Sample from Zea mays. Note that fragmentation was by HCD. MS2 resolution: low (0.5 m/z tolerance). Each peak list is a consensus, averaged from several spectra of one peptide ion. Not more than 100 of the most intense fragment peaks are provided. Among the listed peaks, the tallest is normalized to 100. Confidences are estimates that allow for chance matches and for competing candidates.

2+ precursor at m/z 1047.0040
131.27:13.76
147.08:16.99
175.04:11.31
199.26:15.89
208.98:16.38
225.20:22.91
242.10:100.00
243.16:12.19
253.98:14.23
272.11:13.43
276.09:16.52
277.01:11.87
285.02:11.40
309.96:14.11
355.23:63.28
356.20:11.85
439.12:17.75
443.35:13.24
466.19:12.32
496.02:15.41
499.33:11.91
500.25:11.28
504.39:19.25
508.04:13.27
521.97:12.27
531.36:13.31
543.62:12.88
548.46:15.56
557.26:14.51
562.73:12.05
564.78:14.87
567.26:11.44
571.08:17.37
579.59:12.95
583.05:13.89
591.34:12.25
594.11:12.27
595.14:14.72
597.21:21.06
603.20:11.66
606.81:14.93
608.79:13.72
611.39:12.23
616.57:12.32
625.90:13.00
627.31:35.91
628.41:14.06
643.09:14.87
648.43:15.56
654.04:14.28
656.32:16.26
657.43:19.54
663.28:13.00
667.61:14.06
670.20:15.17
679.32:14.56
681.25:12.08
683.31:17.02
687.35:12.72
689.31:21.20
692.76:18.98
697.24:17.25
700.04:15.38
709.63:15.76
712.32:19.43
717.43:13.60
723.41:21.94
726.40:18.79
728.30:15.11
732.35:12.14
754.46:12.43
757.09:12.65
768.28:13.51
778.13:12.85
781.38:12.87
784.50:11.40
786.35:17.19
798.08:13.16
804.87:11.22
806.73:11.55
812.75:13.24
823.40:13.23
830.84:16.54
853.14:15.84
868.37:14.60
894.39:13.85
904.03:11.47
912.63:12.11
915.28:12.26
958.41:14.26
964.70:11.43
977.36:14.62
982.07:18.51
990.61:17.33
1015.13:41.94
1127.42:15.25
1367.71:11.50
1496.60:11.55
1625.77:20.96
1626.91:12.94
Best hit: IQLIEEM(ox)GWNHVSTYEK
Chance of being right: 90%
Runners-up: IQLIEEMGW(ox)NHVSTYEK 5%
Modifications: oxidation on M7 | Chemical formula: C93H141N23O30S | Theoretical neutral mass: 2091.9935 Da | Cleavages seen: 10 of 16 | Residues whose order the peaks leave open: E6-W9, N10-V12, S13-T14
Interpreted peaks (top candidate): 147.08 is y1 | 225.20 is b2-NH3 | 242.10 is b2 | 276.09 is y2 | 355.23 is b3 | 356.20 is b3 M+1 | 439.12 is y3 | 597.21 is b5 | 627.31 is y5 | 628.41 is y5 M+1 | 726.40 is b6 or y6 | 977.36 is y8 | 990.61 is y16++ | 1367.71 is b11 or y11 | 1496.60 is y12 | 1625.77 is y13 | 1626.91 is y13 M+1